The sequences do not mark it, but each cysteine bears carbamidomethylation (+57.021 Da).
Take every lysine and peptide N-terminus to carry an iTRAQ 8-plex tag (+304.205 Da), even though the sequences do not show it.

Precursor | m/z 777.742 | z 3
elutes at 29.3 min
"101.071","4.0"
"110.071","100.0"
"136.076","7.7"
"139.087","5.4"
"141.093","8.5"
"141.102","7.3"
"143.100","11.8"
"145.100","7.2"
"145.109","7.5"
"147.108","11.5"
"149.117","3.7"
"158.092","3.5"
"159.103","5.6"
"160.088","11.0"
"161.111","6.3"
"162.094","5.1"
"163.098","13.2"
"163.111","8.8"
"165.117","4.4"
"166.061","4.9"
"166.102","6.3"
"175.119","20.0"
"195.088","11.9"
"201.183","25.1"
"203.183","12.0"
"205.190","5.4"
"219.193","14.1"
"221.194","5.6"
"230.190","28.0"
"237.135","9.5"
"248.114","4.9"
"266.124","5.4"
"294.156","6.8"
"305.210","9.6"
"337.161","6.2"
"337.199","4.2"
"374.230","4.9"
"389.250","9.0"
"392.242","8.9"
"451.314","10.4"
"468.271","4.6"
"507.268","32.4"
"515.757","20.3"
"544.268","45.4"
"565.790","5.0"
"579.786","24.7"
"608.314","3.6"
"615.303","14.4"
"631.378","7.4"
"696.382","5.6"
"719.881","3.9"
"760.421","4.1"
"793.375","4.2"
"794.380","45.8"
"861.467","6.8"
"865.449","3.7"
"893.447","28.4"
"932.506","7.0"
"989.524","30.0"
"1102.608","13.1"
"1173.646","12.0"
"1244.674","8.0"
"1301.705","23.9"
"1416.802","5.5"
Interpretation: SN(deam)TADVHGAALGATEIELTR
Chance of being right: 0.99
Alternatives: none close
Chemical formula: C91[13C]7H163N28[15N]O36
Monoisotopic mass: 2330.2021 Da
Explained intensity: 65%
Backbone bonds with an ion: 16 of 19
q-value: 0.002
From protein: Transketolase (MAE_14970, B0JUD1)
Measured neutral mass: 2330.204 Da
Order not fixed by the main ion series: A4-D5, I16-E17, L18-T19
Ions assigned: 175.119 -> y1 | 389.250 -> y3 | 631.378 -> y5 | 760.421 -> y6 | 861.467 -> y7 | 932.506 -> y8 | 989.524 -> y9 | 1102.608 -> y10 | 1173.646 -> y11 | 1244.674 -> y12 | 1301.705 -> y13 | 719.881 -> y14++ | 392.242 -> b1 | 507.268 -> b2 | 608.314 -> b3 | 794.380 -> b5 | 893.447 -> b6 | 515.757 -> b7++ | 544.268 -> b8++ | 579.786 -> b9++ | 615.303 -> b10++ | 158.092 -> y1-NH3 | 865.449 -> a6 | 195.088 -> int HG | 237.135 -> int VH | 266.124 -> int HGA | 294.156 -> int VHG | 337.161 -> int HGAA | 110.071 -> imm(H) | 305.210 -> whole tag

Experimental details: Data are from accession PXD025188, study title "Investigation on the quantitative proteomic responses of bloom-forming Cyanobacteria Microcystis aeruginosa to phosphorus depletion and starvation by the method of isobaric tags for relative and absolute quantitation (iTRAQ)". Sample: Microcystis aeruginosa. Recorded for this sample: strain: FACHB-905; material: cells; medium: BG-11 with varied phosphorus; time: 7 days; mixed conditions: phosphorus 5.4 mg/L (2 replicates), 0.054 mg/L (3 replicates), 0 mg/L (3 replicates); fraction: SCX fraction 9. The protein sample was treated with trypsin for digestion. Spectra from Q Exactive HF, fragmentation method HCD.